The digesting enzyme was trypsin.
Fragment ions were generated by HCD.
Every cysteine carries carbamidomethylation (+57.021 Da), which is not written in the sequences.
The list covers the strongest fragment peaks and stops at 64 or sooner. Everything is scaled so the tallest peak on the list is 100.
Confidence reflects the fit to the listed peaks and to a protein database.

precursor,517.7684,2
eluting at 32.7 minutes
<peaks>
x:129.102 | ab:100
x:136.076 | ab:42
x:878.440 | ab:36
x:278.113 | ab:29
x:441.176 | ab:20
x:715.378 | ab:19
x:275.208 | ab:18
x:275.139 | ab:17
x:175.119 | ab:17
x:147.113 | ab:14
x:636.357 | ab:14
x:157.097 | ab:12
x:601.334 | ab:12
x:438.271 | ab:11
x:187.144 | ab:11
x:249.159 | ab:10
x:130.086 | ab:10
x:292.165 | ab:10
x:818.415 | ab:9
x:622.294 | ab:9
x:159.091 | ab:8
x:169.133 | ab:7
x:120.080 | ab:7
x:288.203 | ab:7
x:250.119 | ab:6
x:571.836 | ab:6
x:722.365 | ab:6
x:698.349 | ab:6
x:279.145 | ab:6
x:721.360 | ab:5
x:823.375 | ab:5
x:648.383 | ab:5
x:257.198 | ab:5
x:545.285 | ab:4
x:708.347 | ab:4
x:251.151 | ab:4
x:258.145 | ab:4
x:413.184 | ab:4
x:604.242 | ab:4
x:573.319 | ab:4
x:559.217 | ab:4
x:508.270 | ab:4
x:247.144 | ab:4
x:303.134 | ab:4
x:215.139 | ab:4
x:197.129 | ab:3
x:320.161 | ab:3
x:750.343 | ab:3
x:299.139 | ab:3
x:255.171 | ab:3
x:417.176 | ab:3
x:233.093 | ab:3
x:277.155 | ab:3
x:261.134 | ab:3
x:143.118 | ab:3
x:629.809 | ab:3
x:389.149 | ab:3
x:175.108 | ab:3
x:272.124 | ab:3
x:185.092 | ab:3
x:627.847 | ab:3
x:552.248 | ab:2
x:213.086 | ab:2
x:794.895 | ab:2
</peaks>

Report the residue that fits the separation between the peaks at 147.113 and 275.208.
The distance between the peaks is 128.095, which fits the residue mass of lysine (K), 128.095.

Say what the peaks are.
y1 +K 147.11
y2 +K 275.21
y3 +Y 438.27
y4 +Y 601.33
y5 +N 715.38
y6 +Y 878.44
b1 +(+43.01)-I 157.10
b2 +Y 320.16
y1-NH3 130.09
y2-H2O 257.20
y5-NH3 698.35
b3-NH3 417.18
a1 129.10
a2 292.17
int YN-CO 250.12
int YN 278.11
int YNY 441.18
int YNYY 604.24
imm Y 136.08

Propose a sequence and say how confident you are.
(+43.01)-IYNYYKK
Match confidence: 0.99

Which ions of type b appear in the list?
b1 and b2.

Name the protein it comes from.
Transaldolase (TALDO1, P37837), residues 220 to 226.

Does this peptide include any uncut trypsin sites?
The missed-cleavage count is 1, with no cut after K6.

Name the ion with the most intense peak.
The ion observed at m/z 129.102 is a1. It represents the first residue (I), charge 1+, minus CO.